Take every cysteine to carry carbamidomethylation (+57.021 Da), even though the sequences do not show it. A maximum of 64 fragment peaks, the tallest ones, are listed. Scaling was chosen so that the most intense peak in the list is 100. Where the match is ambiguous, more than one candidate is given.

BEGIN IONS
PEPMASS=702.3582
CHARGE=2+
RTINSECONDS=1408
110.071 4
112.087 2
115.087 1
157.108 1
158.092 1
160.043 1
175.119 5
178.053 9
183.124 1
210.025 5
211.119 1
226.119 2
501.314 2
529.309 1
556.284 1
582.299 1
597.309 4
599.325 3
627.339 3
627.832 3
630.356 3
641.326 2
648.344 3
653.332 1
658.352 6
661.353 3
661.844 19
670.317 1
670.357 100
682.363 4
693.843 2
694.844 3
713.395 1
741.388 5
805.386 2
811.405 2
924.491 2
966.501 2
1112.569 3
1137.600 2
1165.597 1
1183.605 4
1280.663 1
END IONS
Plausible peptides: {"RASTIEM[+15.9949]PQQAR": 0.90}
Molecular formula: C56H98N20O20S
Monoisotopic mass: 1402.6987 Da
Intensity explained: 69%
Bond coverage: 4 of 11
Species: Mus musculus
Neutral mass: 1402.702 Da
Assignments:
- immonium R-NH3, 112.087
- y(1)-H2O, 157.108
- y(1)-NH3, 158.092
- y(1), 175.119
- b(2)-NH3, 211.119
- a(5), 501.314
- b(5), 529.309
- y(5)-NH3, 582.299
- y(5), 599.325
- a(6), 630.356
- b(6)-NH3, 641.326
- b(6), 658.352
- prec-CH4SO^2+, 670.357
- y(6)-CH4SO, 682.363
- prec-NH3^2+, 693.843
- b(7)-CH4SO, 741.388
- b(7), 805.386
- y(7)-CH4SO, 811.405
- y(8)-CH4SO, 924.491
- b(9)-CH4SO, 966.501
- y(10)-CH4SO, 1112.569
- b(11)-CH4SO, 1165.597
- y(11)-CH4SO, 1183.605

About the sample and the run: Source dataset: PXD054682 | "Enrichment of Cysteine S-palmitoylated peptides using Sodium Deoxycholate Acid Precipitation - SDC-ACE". Species in the dataset: Acyrthosiphon pisum and Mus musculus. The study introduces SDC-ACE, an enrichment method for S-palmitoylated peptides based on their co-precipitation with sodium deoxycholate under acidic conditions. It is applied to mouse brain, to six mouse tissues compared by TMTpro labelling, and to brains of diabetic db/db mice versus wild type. The proteins were cleaved with trypsin. Fragmented by HCD.